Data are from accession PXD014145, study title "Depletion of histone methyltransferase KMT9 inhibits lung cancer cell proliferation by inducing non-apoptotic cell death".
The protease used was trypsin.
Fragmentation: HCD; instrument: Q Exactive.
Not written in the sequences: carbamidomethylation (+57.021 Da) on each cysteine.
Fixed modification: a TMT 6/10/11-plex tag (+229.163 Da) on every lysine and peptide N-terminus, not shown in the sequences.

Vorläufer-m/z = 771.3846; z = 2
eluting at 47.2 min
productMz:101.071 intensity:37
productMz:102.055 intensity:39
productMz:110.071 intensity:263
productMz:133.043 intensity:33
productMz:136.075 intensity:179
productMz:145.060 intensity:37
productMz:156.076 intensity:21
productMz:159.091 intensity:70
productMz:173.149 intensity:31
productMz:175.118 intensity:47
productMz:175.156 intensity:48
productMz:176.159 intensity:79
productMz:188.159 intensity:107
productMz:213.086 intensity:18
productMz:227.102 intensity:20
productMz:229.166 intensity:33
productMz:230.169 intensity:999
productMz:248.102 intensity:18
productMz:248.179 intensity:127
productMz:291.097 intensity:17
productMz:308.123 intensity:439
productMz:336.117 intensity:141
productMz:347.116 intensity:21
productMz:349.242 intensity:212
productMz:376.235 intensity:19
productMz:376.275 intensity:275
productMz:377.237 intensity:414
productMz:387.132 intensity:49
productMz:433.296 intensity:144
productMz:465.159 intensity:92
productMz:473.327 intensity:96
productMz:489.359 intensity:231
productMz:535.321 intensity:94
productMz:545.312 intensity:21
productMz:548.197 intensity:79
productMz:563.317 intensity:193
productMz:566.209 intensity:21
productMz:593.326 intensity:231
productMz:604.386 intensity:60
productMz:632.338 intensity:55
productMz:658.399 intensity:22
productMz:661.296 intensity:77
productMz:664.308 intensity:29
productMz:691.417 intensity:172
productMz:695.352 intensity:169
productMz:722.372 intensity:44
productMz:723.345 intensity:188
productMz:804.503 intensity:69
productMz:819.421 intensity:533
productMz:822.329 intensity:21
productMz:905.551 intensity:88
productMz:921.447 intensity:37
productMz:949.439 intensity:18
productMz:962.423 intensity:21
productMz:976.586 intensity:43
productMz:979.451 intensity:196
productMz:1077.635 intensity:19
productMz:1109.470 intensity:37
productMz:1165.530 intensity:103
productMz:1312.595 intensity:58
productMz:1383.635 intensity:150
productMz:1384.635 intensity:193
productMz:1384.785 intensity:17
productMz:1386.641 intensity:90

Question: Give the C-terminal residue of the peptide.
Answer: K = lysine.

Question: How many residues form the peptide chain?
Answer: The peptide has 8 residues.

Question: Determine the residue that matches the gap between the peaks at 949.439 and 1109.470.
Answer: Delta = 160.031; match: cysteine (C) with carbamidomethylation (residue mass 160.031).

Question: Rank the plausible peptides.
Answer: FWCPECGK
Conf.: very high
Not ruled out: none close

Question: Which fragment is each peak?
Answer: 102.055 is E immonium; 133.043 is C(cam) immonium; 159.091 is W immonium; 230.169 is intact tag; 349.242 is a1; 376.275 is y1; 377.237 is b1; 387.132 is internal-CPE; 433.296 is y2; 535.321 is a2; 563.317 is b2; 593.326 is y3; 695.352 is a3; 722.372 is y4; 723.345 is b3; 819.421 is y5; 921.447 is a5; 949.439 is b5; 962.423 is y6-NH3; 979.451 is y6; 1109.470 is b6; 1165.530 is y7

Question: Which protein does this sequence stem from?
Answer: Zinc finger protein 579 (ZNF579, Q8NAF0), residues 384 to 391.

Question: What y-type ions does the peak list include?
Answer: y1, y2, y3, y4, y5, y6 and y7.

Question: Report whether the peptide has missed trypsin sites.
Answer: No site was missed.

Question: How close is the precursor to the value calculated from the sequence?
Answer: A theoretical m/z of 771.3859 puts the error at -1.7 ppm.